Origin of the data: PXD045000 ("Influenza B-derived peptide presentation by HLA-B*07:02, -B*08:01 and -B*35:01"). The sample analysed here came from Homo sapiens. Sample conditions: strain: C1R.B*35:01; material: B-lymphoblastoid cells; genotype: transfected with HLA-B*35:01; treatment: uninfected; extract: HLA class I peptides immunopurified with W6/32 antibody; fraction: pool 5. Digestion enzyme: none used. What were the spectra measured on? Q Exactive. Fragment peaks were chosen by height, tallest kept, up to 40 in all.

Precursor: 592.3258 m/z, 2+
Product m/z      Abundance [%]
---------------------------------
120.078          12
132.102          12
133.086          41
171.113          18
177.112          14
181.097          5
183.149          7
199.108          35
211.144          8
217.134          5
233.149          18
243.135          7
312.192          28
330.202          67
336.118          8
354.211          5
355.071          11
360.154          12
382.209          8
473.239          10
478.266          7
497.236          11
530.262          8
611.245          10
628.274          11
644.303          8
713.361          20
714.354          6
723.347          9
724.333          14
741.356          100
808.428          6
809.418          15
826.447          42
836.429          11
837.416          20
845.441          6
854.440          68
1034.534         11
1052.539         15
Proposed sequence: LPFDGPNLPTL (0.98)
Modified residues: none
Chemical formula: C56H86N12O16
From protein: Serine/threonine-protein kinase SIK1 (SIK1, P57059)
Protein positions: 222-232
Protein's organism: Homo sapiens
Neutral mass: 1182.637 Da
Order not shown by the fragments: L1-P2, F3-D4, P6-N7
Ion assignments:
132.102	y1
171.113	int. PT-CO
181.097	int. PT-H2O
183.149	a2
199.108	int. PT
211.144	b2
233.149	y2
312.192	y3-H2O
330.202	y3
360.154	int. PFD
382.209	int. GPNL
473.239	b4
530.262	b5
628.274	int. PFDGPN
713.361	a7
723.347	b7-H2O
724.333	b7-NH3
741.356	b7
826.447	a8
836.429	b8-H2O
837.416	b8-NH3
854.440	b8
1034.534	b10-H2O
1052.539	b10